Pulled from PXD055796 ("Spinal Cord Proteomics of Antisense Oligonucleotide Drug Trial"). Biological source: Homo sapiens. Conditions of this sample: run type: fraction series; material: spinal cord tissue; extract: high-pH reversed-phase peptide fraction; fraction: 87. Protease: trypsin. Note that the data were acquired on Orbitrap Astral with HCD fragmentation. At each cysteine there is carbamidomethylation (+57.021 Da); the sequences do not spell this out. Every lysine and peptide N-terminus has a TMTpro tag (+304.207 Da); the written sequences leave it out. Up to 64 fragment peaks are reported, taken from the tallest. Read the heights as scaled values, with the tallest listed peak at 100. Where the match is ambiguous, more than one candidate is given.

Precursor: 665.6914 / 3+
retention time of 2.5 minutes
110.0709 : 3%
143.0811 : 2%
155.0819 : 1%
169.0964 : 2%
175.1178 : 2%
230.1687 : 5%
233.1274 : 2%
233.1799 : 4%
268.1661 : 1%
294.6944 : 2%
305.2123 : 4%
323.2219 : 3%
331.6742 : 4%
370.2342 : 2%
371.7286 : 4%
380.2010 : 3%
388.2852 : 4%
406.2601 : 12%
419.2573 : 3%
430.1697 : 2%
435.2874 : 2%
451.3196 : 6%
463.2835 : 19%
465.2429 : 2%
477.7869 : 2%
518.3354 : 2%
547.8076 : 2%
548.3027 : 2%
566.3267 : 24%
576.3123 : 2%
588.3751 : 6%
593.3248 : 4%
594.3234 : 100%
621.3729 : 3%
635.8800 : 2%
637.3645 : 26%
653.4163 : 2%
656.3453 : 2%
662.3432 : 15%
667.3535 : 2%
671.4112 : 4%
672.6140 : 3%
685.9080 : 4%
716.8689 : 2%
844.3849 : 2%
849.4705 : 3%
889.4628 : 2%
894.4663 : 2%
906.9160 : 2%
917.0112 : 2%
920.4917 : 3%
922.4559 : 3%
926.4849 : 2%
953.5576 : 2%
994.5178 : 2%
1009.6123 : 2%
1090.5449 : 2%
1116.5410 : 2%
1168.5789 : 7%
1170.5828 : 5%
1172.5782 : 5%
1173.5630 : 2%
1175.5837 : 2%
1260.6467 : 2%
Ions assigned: 451.3196 y1 +K, 588.3751 y2 +H, 294.6944 y2 2+, 667.3535 y9 2+, 419.2573 b1 +N, 548.3027 b2 +E, 662.3432 b3 +N, 922.4559 b5 +PY, 1090.5449 b7 +PA, 1260.6467 b9 +VA, 671.4112 y3-CH4SO, 1009.6123 y7-CH4SO, 1172.5782 b8-NH3, 894.4663 a5, 110.0709 H immonium, 305.2123 intact tag
Best candidate: NENPYPAVAM(+15.99)HK (high, 90%)
Modified residues: oxidation on M10 | Molecular formula: C76[13C]14H141N19[15N]4O25S | Theoretical neutral mass: 1994.0541 Da | Error: -0.9 ppm | Matched intensity: 18% | Backbone bonds with an ion: 8 of 11 | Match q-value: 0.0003 | Taxon: Homo sapiens | Stretches of unproven order: P4-Y5, P6-A7, V8-A9